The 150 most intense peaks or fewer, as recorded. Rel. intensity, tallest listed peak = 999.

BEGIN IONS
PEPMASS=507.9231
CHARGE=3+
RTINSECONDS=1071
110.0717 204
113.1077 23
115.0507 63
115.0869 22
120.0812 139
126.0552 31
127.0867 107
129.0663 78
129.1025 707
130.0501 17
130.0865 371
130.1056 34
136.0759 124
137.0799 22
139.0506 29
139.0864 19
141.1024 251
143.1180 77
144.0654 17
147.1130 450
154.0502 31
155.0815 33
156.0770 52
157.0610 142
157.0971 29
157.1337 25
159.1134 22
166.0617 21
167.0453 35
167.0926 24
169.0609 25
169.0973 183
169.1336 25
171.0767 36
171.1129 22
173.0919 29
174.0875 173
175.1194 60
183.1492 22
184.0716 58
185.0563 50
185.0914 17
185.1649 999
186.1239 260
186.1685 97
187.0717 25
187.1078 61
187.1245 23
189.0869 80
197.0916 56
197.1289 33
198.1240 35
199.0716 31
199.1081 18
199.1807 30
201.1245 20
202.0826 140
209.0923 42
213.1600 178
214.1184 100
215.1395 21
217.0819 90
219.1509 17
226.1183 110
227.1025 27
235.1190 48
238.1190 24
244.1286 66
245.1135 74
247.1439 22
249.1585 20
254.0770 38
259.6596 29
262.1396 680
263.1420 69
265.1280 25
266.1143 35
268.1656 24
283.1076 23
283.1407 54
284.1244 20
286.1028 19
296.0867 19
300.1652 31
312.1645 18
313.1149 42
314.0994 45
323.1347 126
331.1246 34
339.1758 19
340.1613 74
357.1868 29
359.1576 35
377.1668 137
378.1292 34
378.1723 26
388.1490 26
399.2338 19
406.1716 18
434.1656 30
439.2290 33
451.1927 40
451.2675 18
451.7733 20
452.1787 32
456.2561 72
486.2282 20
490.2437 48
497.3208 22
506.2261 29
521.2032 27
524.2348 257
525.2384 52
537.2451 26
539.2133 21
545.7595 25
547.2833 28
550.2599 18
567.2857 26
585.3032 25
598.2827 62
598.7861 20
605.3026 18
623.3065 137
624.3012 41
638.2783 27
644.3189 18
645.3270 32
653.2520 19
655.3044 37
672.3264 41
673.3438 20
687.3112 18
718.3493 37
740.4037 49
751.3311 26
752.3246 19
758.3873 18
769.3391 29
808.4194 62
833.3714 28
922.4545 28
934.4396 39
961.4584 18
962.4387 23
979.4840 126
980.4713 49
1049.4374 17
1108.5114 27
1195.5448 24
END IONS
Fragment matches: y1 +K (147.1130); y2 +D (262.1396); y3 +D (377.1668); y3++ (189.0869); y4 +F (524.2348); y5 +V (623.3065); y6 +K(cam) (808.4194); y7 +N (922.4545); y8 +G (979.4840); y8++ (490.2437); y10++ +SE (598.2827); y11++ +N (655.3044); b2 +IV (213.1600); y1-H2O (129.1025); y1-NH3 (130.0865); y2-H2O (244.1286); y2-NH3 (245.1135); y3-H2O (359.1576); y4-H2O (506.2261); y9-H2O++ (545.7595); a2 (185.1649); internal EG-H2O (169.0609); internal NS-CO (174.0875); internal NS-H2O (184.0716); internal VN-CO (186.1239); internal EG (187.0717); internal SE-H2O (199.0716); internal NS (202.0826); internal VN (214.1184); internal SE (217.0819); internal VF-CO (219.1509); internal VF (247.1439); internal NK(cam) (300.1652); internal NSE-H2O (313.1149); internal NSE (331.1246); internal GNK(cam) (357.1868); internal FDD (378.1292); internal NSEG (388.1490); internal NK(cam)V (399.2338); internal GNK(cam)V (456.2561); internal EGNK(cam) (486.2282); internal K(cam)VFD (547.2833); Imm-F (120.0812); y1-H2O 13C (130.1056); a2 13C (186.1685); y2 13C (263.1420); y3 13C (378.1723); y4 13C (525.2384); y10++ 13C (598.7861)
Potential peptides:
1) IVNSEGNK(cam)VFDDK | 90%
PTMs: carbamidomethylation on K8 | Molecular formula: C65H104N18O24 | Calculated mass: 1520.7471 Da | Explained intensity: 61% | Neutral mass: 1520.747 Da | Stretches of unproven order: I1-V2, S4-E5

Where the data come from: The protein sample was treated with trypsin for digestion. Fragment ions were generated by HCD.